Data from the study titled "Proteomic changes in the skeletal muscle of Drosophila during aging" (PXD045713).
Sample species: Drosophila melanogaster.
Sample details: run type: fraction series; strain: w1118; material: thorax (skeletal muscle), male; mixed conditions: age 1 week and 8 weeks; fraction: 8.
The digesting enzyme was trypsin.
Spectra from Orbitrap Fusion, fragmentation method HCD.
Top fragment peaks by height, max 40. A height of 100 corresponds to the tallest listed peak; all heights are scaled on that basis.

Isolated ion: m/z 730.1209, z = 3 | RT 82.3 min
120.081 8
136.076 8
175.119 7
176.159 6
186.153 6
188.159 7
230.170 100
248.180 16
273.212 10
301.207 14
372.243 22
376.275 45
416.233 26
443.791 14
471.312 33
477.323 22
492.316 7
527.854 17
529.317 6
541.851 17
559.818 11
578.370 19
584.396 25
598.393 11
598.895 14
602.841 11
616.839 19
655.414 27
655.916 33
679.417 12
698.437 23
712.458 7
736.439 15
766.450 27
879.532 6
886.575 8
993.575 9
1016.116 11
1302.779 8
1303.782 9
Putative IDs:
#1 [TMT6plex]-ADLK[TMT6plex]PVLNISTTTK[TMT6plex] (confidence 0.99)
Precursor mass error: -1.8 ppm
Matched intensity: 64%
Cleavages seen: 13 of 13
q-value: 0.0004
Species: Drosophila melanogaster
Neutral mass: 2187.341 Da
Ion assignments:
230.17 cleaved tag
273.21 a1
301.21 b1
376.28 y1
416.23 b2
443.79 b4^2
477.32 y2
492.32 b5^2
529.32 b3
541.85 b6^2
578.37 y3
598.39 b7^2
598.90 b7^2 iso1
655.41 b8^2
655.92 b8^2 iso1
679.42 y4
766.45 y5
879.53 y6
886.58 b4
993.58 y7
1302.78 y10
1303.78 y10 iso1